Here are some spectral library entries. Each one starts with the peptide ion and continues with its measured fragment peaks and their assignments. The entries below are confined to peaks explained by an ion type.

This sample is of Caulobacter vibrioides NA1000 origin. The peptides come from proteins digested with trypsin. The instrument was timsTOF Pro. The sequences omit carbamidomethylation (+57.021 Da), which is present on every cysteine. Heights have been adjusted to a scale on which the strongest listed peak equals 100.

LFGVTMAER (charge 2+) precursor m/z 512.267
```text
1. m=233.162 i=5 = a2
2. m=318.180 i=12 = b3
3. m=455.727 i=2 = y8^2
4. m=506.235 i=5 = y4
5. m=607.282 i=48 = y5
6. m=706.357 i=7 = y6
7. m=745.358 i=2 = y7-H2O
8. m=746.344 i=2 = y7-NH3
9. m=763.376 i=100 = y7
10. m=910.443 i=14 = y8
```
Assignment confidence: firm

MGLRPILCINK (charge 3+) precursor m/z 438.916
```text
1. m=244.127 i=13 = y2-NH3
2. m=261.153 i=28 = y2
3. m=278.156 i=5 = b5^2
4. m=324.226 i=18 = internal PIL
5. m=374.236 i=17 = y3
6. m=387.206 i=4 = internal ILC
7. m=458.251 i=11 = b4
8. m=480.328 i=10 = internal LRPI
9. m=484.257 i=7 = internal PILC
10. m=534.267 i=39 = y4
11. m=592.350 i=100 = y10^2
12. m=640.396 i=10 = a6
13. m=647.355 i=14 = y5
14. m=668.388 i=22 = b6
15. m=753.479 i=10 = a7
16. m=781.468 i=5 = b7
17. m=857.491 i=18 = y7
18. m=1166.668 i=19 = y10-NH3
```
Assignment confidence: firm

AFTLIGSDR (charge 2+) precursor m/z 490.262
```text
1. m=302.146 i=15 = b3-H2O
2. m=320.156 i=30 = b3
3. m=377.177 i=6 = y3
4. m=434.197 i=63 = y4
5. m=445.737 i=13 = y8-H2O^2
6. m=481.258 i=13 = parent-H2O^2
7. m=529.269 i=7 = y5-H2O
8. m=547.282 i=100 = y5
9. m=660.366 i=67 = y6
10. m=672.366 i=2 = b7-H2O
11. m=743.406 i=1 = y7-H2O
12. m=761.415 i=89 = y7
```
Assignment confidence: firm

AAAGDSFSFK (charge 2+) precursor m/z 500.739
```text
1. m=244.094 i=5 = internal AGD
2. m=381.217 i=3 = y3
3. m=420.697 i=3 = y8-H2O^2
4. m=456.705 i=3 = y9-NH3^2
5. m=510.266 i=3 = y4-H2O
6. m=528.284 i=7 = y4
7. m=615.315 i=26 = y5
8. m=730.338 i=25 = y6
9. m=769.350 i=6 = y7-H2O
10. m=787.355 i=65 = y7
11. m=858.400 i=100 = y8
12. m=929.435 i=18 = y9
```
Assignment confidence: firm

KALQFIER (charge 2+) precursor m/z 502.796
```text
1. m=313.187 i=4 = internal ALQ
2. m=417.243 i=8 = y3
3. m=424.251 i=3 = b4-NH3
4. m=494.283 i=12 = parent-NH3^2
5. m=494.784 i=12 = parent-NH3^2 M+1
6. m=564.309 i=30 = y4
7. m=675.335 i=6 = y5-NH3
8. m=692.372 i=11 = y5
9. m=701.430 i=8 = b6
10. m=805.455 i=35 = y6
11. m=830.487 i=4 = b7
12. m=876.490 i=51 = y7
13. m=1004.591 i=100 = parent
```
Assignment confidence: firm

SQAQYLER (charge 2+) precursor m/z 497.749
```text
1. m=216.097 i=3 = b2
2. m=287.134 i=15 = b3
3. m=304.157 i=9 = y2
4. m=328.158 i=3 = internal QAQ
5. m=363.164 i=6 = internal AQY
6. m=398.168 i=2 = b4-NH3
7. m=415.188 i=4 = b4
8. m=417.243 i=20 = y3
9. m=580.306 i=66 = y4
10. m=708.364 i=44 = y5
11. m=761.385 i=3 = y6-H2O
12. m=779.401 i=100 = y6
13. m=889.452 i=10 = y7-H2O
14. m=890.440 i=28 = y7-NH3
```
Assignment confidence: firm